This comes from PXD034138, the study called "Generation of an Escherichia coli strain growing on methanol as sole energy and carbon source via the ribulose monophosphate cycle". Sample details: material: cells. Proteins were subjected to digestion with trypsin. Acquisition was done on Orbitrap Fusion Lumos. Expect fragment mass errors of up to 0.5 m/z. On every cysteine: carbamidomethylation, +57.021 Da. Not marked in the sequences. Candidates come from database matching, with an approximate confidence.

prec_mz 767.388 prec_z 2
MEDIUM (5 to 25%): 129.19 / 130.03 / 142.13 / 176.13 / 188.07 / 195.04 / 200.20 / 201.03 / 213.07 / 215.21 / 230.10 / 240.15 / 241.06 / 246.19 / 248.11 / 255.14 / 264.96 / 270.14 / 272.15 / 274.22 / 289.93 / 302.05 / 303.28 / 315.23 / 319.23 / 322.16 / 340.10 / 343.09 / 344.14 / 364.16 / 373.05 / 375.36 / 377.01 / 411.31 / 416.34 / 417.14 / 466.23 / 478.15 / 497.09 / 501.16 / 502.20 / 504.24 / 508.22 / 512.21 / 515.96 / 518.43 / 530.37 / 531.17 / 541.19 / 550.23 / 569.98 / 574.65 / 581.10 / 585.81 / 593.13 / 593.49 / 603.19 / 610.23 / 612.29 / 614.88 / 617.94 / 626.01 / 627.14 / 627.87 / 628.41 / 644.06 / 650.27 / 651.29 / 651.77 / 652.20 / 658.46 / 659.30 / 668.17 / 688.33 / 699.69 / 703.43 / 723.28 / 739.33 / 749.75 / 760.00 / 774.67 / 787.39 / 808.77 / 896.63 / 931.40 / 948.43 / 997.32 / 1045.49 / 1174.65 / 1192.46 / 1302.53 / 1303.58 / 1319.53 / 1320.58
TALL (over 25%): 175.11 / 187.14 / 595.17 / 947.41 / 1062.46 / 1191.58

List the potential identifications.
TLQEDCEKLNKR (very strong, 99%)

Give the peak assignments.
175.11 y_1+; 187.14 a_2+; 215.21 b_2+; 315.23 a_3+; 343.09 b_3+; 417.14 y_3+; 512.21 y_4-H2O+; 530.37 y_4+; 658.46 y_5+; 659.30 y_5+ isotope; 787.39 y_6+; 947.41 y_7+; 948.43 y_7+ isotope; 1045.49 y_8-NH3+; 1062.46 y_8+; 1191.58 y_9+; 1192.46 y_9+ isotope; 1319.53 y_10+

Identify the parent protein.
Pantothenate synthetase (panC, Q8X930), residues 74 to 85.

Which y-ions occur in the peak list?
y1, y3, y4, y5, y6, y7, y8, y9 and y10.